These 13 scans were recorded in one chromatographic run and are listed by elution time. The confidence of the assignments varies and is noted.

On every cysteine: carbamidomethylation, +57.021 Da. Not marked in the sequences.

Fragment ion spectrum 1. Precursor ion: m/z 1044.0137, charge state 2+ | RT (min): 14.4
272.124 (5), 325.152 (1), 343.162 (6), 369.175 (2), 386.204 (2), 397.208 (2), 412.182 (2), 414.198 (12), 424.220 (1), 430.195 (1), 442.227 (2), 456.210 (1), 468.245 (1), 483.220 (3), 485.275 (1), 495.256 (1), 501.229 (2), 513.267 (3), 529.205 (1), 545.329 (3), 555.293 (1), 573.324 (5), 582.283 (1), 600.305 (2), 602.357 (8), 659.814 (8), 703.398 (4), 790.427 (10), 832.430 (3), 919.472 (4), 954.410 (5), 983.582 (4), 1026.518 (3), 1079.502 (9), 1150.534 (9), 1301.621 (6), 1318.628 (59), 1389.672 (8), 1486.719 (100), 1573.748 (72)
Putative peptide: AAEAAVSPAPAACESTGPTISK with an M+1 precursor
Confidence: 99%
Cleavages seen: 14 of 21
Neutral mass: 2086.013 Da (M+1 peak)
Order not fixed by the main ion series: A1-E3, P10-A11, P18-K22
Peak labels: 272.124 (b3), 325.152 (b4-H2O), 343.162 (b4), 386.204 (a5), 414.198 (b5), 485.275 (a6), 495.256 (b6-H2O), 513.267 (b6), 529.205 (internal PAACE), 545.329 (y5), 582.283 (b7-H2O), 600.305 (b7), 602.357 (y6), 659.814 (y13^2+), 703.398 (y7), 790.427 (y8), 919.472 (y9), 1079.502 (y10), 1150.534 (y11), 1318.628 (y13), 1389.672 (y14), 1486.719 (y15), 1573.748 (y16)

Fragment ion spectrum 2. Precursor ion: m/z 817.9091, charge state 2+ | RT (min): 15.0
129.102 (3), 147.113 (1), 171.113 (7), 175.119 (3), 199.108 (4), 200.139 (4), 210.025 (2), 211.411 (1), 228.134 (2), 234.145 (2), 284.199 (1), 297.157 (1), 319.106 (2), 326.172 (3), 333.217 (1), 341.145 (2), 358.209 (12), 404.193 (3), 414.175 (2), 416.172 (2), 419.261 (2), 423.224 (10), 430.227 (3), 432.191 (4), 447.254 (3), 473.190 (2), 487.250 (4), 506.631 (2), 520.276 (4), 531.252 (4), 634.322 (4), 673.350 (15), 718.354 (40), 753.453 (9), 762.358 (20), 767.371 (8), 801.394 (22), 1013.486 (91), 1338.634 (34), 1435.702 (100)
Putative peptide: TPPPLDPNEPENVSK with an M+1 precursor
Confidence: 99%
Cleavages seen: 7 of 14
Neutral mass: 1633.804 Da (M+1 peak)
Order not fixed by the main ion series: T1-P2, P3-D6, P7-E9, P10-E11
Peak labels: 129.102 (y1-H2O), 147.113 (y1), 171.113 (a2), 199.108 (b2), 234.145 (y2), 326.172 (internal PLD), 333.217 (y3), 341.145 (internal PNE), 423.224 (internal PPLD), 430.227 (y4-NH3), 447.254 (y4), 520.276 (internal PPPLD), 634.322 (internal PPLDPN), 673.350 (y6), 718.354 (y13^2+), 1013.486 (y9), 1435.702 (y13)

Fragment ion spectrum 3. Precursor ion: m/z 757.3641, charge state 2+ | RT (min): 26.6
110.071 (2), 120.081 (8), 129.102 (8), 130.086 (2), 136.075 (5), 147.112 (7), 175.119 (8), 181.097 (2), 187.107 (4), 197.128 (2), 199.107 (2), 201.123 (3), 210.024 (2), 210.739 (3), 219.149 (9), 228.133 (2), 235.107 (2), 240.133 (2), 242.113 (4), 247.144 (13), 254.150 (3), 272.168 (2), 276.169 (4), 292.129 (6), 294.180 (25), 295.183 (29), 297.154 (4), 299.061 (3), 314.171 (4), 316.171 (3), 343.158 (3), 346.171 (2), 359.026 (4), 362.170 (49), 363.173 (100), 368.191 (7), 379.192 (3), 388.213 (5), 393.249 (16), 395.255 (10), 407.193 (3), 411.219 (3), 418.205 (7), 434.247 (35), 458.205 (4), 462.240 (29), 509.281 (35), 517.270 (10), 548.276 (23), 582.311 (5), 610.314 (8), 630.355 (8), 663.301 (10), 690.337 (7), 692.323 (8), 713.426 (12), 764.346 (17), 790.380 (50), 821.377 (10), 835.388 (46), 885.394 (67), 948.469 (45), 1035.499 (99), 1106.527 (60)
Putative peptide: ATSFASLATDATSNR with an M+1 precursor
Confidence: 99%
Cleavages seen: 8 of 14
Neutral mass: 1512.714 Da (M+1 peak)
Order not fixed by the main ion series: A1-F4, A11-N14
Peak labels: 120.081 (imm F), 175.119 (y1), 242.113 (b3-H2O), 407.193 (b4), 418.205 (y8^2+), 548.276 (y5), 663.301 (y6), 764.346 (y7), 835.388 (y8), 948.469 (y9), 1035.499 (y10), 1106.527 (y11)

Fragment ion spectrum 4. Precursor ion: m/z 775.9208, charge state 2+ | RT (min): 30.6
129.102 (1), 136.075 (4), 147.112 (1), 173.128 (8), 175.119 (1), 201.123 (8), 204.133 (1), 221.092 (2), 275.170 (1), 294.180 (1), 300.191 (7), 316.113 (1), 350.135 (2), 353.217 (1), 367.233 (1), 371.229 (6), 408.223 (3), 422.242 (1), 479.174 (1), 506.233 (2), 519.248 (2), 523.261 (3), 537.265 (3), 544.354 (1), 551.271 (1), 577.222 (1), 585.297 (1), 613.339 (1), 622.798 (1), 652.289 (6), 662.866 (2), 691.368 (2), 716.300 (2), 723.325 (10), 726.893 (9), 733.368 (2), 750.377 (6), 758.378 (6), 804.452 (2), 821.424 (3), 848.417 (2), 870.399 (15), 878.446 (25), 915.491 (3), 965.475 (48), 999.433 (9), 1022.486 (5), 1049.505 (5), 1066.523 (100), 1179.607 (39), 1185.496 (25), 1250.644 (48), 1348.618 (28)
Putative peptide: TVVAITSGANINFSR with an M+1 precursor
Confidence: 99%
Cleavages seen: 9 of 14
Neutral mass: 1549.827 Da (M+1 peak)
Order not fixed by the main ion series: T1-V2, A9-I11, N12-S14
Peak labels: 173.128 (a2), 175.119 (y1), 201.123 (b2), 300.191 (b3), 353.217 (b4-H2O), 371.229 (b4), 506.233 (y4-NH3), 523.261 (y4), 733.368 (y6-NH3), 821.424 (y7), 878.446 (y8), 965.475 (y9), 1049.505 (y10-NH3), 1066.523 (y10), 1179.607 (y11), 1250.644 (y12)

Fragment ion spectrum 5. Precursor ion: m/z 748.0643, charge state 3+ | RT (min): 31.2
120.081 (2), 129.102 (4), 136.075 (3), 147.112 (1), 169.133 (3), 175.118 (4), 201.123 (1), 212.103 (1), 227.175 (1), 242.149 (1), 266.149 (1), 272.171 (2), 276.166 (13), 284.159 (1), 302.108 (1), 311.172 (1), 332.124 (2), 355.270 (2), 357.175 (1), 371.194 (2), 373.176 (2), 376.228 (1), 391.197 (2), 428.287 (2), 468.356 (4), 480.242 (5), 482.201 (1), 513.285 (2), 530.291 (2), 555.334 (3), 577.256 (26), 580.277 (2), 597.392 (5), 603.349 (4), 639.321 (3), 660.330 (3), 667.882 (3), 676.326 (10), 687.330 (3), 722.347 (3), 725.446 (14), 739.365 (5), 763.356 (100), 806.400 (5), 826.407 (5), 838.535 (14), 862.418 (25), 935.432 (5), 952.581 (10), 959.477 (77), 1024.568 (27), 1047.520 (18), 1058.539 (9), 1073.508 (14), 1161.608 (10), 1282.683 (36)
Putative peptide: KLILEQINSENPVSVGEDTR with an M+1 precursor
Confidence: 99%
Cleavages seen: 15 of 19
Neutral mass: 2241.171 Da (M+1 peak)
Order not fixed by the main ion series: K1-I3, S9-E10, G16-E17
Peak labels: 169.133 (b3-H2O^2+), 175.118 (y1), 212.103 (internal NP), 227.175 (internal LI), 242.149 (internal QI), 266.149 (internal PVS-H2O), 276.166 (y2), 284.159 (internal PVS), 311.172 (internal NPV), 355.270 (b3), 371.194 (internal LEQ), 373.176 (y3-H2O), 391.197 (y3), 468.356 (b4), 480.242 (y9^2+), 577.256 (y5), 597.392 (b5), 676.326 (y6), 725.446 (b6), 763.356 (y7), 838.535 (b7), 862.418 (y8), 935.432 (y17-NH3^2+), 952.581 (b8), 959.477 (y9), 1073.508 (y10), 1282.683 (b11)

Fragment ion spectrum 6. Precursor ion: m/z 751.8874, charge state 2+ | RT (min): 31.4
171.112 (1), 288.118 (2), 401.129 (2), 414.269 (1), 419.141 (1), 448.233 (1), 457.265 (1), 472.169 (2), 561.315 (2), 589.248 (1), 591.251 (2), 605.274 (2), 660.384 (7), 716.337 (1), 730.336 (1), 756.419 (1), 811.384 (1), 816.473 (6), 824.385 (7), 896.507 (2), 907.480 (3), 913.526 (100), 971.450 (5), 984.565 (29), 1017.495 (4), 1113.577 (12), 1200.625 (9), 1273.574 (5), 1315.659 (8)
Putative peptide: VSDSEAPGVVLCLR with an M+1 precursor
Confidence: 99%
Cleavages seen: 8 of 13
Neutral mass: 1501.760 Da (M+1 peak)
Order not fixed by the main ion series: V1-S2, S4-E5, G8-V9, C12-R14
Peak labels: 288.118 (internal SEA), 419.141 (internal SDSE), 448.233 (y3), 457.265 (y8^2+), 561.315 (y4), 589.248 (b6), 660.384 (y5), 816.473 (y7), 824.385 (b9-H2O), 896.507 (y8-NH3), 913.526 (y8), 984.565 (y9), 1200.625 (y11), 1315.659 (y12)

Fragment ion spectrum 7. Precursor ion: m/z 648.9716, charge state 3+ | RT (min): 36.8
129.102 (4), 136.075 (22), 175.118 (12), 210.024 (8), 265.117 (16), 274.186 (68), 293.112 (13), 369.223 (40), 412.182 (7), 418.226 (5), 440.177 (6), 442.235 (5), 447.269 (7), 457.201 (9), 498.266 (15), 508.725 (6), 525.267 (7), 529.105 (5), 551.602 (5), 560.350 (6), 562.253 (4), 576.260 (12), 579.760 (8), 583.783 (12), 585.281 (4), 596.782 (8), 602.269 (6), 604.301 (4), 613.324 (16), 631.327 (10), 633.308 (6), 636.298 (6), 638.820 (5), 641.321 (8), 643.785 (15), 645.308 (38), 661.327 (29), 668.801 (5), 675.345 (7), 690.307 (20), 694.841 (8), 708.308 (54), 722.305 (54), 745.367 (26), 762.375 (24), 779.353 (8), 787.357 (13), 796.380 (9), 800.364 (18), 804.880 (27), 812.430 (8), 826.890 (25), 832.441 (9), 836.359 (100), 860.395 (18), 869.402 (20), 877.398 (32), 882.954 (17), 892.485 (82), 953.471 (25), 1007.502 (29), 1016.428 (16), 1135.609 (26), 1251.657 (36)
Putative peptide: YEYTVPAVPGAQEIDVR, carrying a calcium ion in place of two protons (+37.947 Da) at an undetermined site
Confidence: 40%
Neutral mass: 1943.893 Da
Peak labels: 136.075 (imm Y), 175.118 (y1), 265.117 (a2), 274.186 (y2), 293.112 (b2), 551.602 (y15^3+), 596.782 (y11^2+), 636.298 (y12-H2O^2+), 645.308 (y12^2+), 694.841 (y13^2+), 745.367 (y14^2+), 826.890 (y15^2+)

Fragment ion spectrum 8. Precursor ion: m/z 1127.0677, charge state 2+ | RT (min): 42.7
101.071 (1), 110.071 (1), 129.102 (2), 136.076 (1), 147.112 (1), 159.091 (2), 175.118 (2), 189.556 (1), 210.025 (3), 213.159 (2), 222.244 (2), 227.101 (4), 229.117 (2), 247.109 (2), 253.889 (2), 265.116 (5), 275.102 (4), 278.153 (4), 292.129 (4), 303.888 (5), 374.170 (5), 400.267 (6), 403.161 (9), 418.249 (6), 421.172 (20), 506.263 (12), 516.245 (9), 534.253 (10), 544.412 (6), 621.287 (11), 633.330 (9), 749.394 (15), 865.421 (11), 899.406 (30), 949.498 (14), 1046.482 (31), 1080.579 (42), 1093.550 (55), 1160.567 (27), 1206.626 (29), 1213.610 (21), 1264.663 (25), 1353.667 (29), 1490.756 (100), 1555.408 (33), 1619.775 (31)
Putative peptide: EYQIVEHFLGSSLKDEVMK with an M+1 precursor
Confidence: 99%
Cleavages seen: 12 of 18
Neutral mass: 2252.121 Da (M+1 peak)
Order not fixed by the main ion series: E1-Q3, H7-F8, G10-S11, S12-L13, E16-V17
Peak labels: 101.071 (imm Q), 110.071 (imm H), 129.102 (y1-H2O), 136.076 (imm Y), 147.112 (y1), 213.159 (internal IV), 229.117 (internal VE), 265.116 (a2), 275.102 (b2-H2O), 278.153 (y2), 292.129 (internal YQ), 403.161 (b3-H2O), 421.172 (b3), 506.263 (y4), 516.245 (b4-H2O), 534.253 (b4), 621.287 (y5), 633.330 (b5), 749.394 (y6), 865.421 (b15-NH3^2+), 949.498 (y8), 1046.482 (b8), 1093.550 (y10), 1206.626 (y11), 1490.756 (y13)

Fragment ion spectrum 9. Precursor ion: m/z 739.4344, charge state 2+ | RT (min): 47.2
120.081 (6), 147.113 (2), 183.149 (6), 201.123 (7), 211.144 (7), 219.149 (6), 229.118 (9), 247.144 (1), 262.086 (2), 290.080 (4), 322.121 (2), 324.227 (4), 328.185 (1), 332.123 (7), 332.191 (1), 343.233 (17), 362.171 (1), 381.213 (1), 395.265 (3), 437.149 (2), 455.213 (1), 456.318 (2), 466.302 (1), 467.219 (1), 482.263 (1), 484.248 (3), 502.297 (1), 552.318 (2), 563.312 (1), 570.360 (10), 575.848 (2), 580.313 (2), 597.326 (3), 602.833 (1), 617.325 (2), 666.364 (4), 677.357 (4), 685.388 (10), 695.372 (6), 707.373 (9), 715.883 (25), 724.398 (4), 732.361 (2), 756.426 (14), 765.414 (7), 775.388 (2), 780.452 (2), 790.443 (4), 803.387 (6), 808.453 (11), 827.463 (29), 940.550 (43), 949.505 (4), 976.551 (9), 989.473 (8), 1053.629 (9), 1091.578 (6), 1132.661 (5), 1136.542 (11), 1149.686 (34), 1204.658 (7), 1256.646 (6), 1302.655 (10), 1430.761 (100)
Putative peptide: DLVPLLAAN[Deamidated]NIPVK
Confidence: 95%
Cleavages seen: 11 of 13
Neutral mass: 1476.854 Da
Order not fixed by the main ion series: D1-L2, P12-V13
Peak labels: 147.113 (y1), 201.123 (a2), 229.118 (b2), 324.227 (internal PLL), 328.185 (b3), 343.233 (y3), 395.265 (internal PLLA), 456.318 (y4), 466.302 (internal PLLAA), 570.360 (y5), 575.848 (y11^2+), 685.388 (y6), 756.426 (y7), 827.463 (y8), 940.550 (y9), 1053.629 (y10)

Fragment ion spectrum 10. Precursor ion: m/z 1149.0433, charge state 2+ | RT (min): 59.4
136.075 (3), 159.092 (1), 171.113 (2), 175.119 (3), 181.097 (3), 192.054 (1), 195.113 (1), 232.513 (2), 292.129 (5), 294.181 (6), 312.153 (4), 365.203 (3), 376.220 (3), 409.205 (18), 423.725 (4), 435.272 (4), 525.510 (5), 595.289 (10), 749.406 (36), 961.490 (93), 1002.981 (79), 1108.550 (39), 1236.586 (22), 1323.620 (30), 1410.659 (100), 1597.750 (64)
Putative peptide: YQPPVDWSSQFPDQWIFR with an M+1 precursor
Confidence: 90%
Cleavages seen: 7 of 17
Neutral mass: 2296.072 Da (M+1 peak)
Order not fixed by the main ion series: Y1-Q2, P3-W7, S8-Q10, P12-D13, Q14-W15, I16-F17
Peak labels: 136.075 (imm Y), 159.092 (imm W), 175.119 (y1), 195.113 (internal PP), 292.129 (b2), 294.181 (internal PPV), 312.153 (internal PVD), 409.205 (internal PPVD), 435.272 (y3), 595.289 (internal PPVDW), 749.406 (y5), 961.490 (y7), 1002.981 (y16^2+), 1108.550 (y8), 1410.659 (y11)

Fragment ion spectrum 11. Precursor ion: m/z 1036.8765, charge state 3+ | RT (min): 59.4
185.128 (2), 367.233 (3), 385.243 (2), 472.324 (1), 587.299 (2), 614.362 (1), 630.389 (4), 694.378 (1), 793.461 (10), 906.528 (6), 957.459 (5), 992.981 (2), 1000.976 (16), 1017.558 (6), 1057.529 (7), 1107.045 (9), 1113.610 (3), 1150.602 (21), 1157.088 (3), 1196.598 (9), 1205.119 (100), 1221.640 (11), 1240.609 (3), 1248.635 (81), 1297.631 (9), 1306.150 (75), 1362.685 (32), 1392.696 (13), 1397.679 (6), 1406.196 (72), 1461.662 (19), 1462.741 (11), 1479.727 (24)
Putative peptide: no confident match
Neutral mass: 3107.608 Da

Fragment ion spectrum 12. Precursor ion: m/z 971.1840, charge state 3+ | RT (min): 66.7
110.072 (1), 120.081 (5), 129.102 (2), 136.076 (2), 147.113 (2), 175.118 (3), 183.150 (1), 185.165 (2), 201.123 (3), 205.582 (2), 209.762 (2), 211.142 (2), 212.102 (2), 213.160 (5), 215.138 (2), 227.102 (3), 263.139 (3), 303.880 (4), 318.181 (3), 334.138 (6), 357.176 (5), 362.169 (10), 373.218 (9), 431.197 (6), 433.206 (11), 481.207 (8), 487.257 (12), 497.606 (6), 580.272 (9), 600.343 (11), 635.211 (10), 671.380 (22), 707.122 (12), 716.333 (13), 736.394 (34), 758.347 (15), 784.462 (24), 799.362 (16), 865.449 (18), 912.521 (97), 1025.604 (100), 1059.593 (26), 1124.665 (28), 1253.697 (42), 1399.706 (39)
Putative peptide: VDFAFVDPPTLNNVEQVLGAIAINPTR with an M+1 precursor
Confidence: 45%
Other possibilities: VDFAFVDPPTLNN[Deamidated]VEQVLGAIAINPTR (prob. 25%); VDFAFVDPPTLN[Deamidated]NVEQVLGAIAINPTR (prob. 15%); VDFAFVDPPTLNNVEQ[Deamidated]VLGAIAINPTR (prob. 5%)
Deamidation and a 13C precursor both add about 1 Da.
Neutral mass: 2910.530 Da (M+1 peak)
Peak labels for the first candidate: 120.081 (imm F), 175.118 (y1), 185.165 (internal VL-CO), 212.102 (internal NP), 213.160 (internal VL), 215.138 (internal TL), 318.181 (internal AFV), 334.138 (internal DFA), 357.176 (internal VEQ), 362.169 (b3), 373.218 (y3), 433.206 (b4), 481.207 (internal DFAF), 487.257 (y4), 580.272 (b5), 600.343 (y5), 671.380 (y6), 784.462 (y7), 912.521 (y9), 1025.604 (y10), 1124.665 (y11)

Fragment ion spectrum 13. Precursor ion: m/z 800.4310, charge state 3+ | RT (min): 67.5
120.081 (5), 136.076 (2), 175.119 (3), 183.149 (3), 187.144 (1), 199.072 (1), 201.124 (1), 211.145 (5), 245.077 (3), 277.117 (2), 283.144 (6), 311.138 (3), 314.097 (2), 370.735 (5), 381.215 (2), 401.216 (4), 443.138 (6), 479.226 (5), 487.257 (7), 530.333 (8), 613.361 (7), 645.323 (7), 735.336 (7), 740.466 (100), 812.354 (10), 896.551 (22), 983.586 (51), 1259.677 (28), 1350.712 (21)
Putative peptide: FYFGDSVLPLFESGVPLLLER with an M+1 precursor
Confidence: 90%
Cleavages seen: 7 of 20
Neutral mass: 2398.271 Da (M+1 peak)
Order not fixed by the main ion series: F1-Y2, F3-L10, F11-E12, G14-V15, P16-L17, L18-E20
Peak labels: 120.081 (imm F), 136.076 (imm Y), 175.119 (y1), 183.149 (internal LP-CO), 211.145 (internal LP), 277.117 (internal FE), 283.144 (a2), 311.138 (b2), 370.735 (y6^2+), 487.257 (internal PLFE), 530.333 (y4), 740.466 (y6), 896.551 (y8), 983.586 (y9), 1259.677 (y11)

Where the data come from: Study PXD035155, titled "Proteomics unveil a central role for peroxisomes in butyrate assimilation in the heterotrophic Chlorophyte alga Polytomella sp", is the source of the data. This sample is of Polytomella sp. SAG 198.80 origin. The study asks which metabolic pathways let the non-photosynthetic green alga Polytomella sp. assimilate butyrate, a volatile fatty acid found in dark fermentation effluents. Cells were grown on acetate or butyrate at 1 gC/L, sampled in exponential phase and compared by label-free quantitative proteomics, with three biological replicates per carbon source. Recorded for this sample: strain: SAG 198.80; material: cells; medium: HBP medium with butyrate (1 gC/L); time: exponential growth phase. The peptides come from proteins digested with trypsin. Data were collected on Q Exactive HF.